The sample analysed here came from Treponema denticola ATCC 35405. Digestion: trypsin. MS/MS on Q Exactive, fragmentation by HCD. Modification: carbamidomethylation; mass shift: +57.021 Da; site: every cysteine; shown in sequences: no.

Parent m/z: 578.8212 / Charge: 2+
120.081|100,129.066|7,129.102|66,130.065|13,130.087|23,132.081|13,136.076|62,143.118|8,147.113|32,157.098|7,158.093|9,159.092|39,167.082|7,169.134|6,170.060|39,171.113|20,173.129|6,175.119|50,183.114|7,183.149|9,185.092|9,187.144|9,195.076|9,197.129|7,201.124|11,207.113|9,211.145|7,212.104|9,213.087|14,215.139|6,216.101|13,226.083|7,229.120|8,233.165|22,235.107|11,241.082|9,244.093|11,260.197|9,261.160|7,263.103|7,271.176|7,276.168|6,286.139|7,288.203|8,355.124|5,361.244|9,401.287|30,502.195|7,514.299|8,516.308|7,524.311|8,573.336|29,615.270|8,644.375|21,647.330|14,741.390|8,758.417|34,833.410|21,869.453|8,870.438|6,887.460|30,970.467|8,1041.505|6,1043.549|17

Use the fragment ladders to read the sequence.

At charge 2+, a precursor m/z of 578.8212 gives a neutral mass of 1155.628 Da.

With water plus a proton (19.018) as the starting point, the y ladder from the C-terminus reads:
y1 175.119: +156.101 = R
y2 288.203: +113.084 = L/I
y3 401.287: +113.084 = L/I
y5 573.336: +172.049 = tentatively D + G, order unknown
y6 644.375: +71.039 = A
y7 758.417: +114.042 = N
y8 887.460: +129.043 = E
y(n) 1043.549: +156.089 = tentatively R, or G + V, order unknown
Step from the final y ion to the whole peptide (MH+): 113.09 = L/I

Putting the steps together: L[156.089 Da]ENA[172.049 Da]LLR. This is not a full sequence. Leu and Ile weigh the same, so both are written L.

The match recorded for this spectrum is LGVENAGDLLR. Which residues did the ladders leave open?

GV accounts for the 156.089 gap (calc. 156.090).
GD accounts for the 172.049 gap (calc. 172.048).
Peptide mass: 1155.625 Da (calculated).

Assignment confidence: 99%
Peak annotations:
y1	175.119
y2	288.203
y3	401.287
y5	573.336
y6	644.375
y7	758.417
y8	887.460
y10	1043.549
b2	171.113
y1-NH3	158.093
y2-NH3	271.176
y7-NH3	741.390
y8-NH3	870.438
a2	143.118
int. AGD	244.093
int. GVE	286.139